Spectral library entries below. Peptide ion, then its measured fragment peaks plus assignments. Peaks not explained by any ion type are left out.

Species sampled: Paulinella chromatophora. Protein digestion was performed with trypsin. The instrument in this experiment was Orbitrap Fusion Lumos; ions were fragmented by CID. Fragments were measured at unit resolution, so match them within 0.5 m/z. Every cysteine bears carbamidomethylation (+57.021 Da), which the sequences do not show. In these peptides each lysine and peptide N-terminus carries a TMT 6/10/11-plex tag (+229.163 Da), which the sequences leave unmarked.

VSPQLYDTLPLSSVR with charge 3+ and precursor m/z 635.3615
614.9 | 100 = b_9-18^2,
658.3 | 91 = y_6,
623.9 | 47 = b_9^2,
567.4 | 37 = b_8^2,
659.3 | 22 = y_6 M+1,
558.3 | 14 = b_8-18^2,
754.4 | 11 = b_5,
329.8 | 11 = y_6^2,
872.4 | 6 = y_8,
1115.6 | 5 = b_8-18,
987.4 | 4 = y_9,
448.2 | 4 = y_4,
1133.6 | 4 = b_8,
575.9 | 4 = y_10^2,
361.2 | 4 = y_3,
1246.7 | 3 = b_9,
516.9 | 3 = b_7^2,
771.3 | 3 = y_7,
917.5 | 3 = b_6,
755.4 | 2 = b_5 M+1,
561.2 | 2 = y_5,
1247.5 | 2 = b_9 M+1
Confidence in the match: confident, 99%

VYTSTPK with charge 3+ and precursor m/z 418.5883
237.2 | 100 = y_2^2,
473.3 | 65 = y_2,
391.2 | 28 = b_5^2,
781.4 | 27 = b_5,
287.7 | 10 = y_3^2,
376.3 | 7 = y_1,
680.3 | 6 = b_4
Confidence in the match: probable, 95%

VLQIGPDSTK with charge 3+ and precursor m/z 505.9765
388.8 | 100 = y_5^2,
740.5 | 76 = b_5,
370.8 | 67 = b_5^2,
379.8 | 66 = y_5-18^2,
376.3 | 61 = y_1,
417.3 | 53 = y_6^2,
683.5 | 46 = b_4,
570.4 | 40 = b_3,
562.0 | 28 = b_9-18^2,
520.4 | 27 = b_8^2,
477.3 | 27 = y_2,
476.7 | 25 = b_7^2,
741.5 | 24 = b_5 M+1,
408.2 | 18 = y_6-18^2,
564.3 | 17 = y_3,
473.8 | 16 = y_7^2,
776.5 | 16 = y_5,
684.6 | 12 = b_4 M+1,
571.4 | 11 = b_3 M+1,
377.4 | 8 = y_1 M+1,
478.1 | 8 = y_2 M+1
Confidence in the match: confident, 99%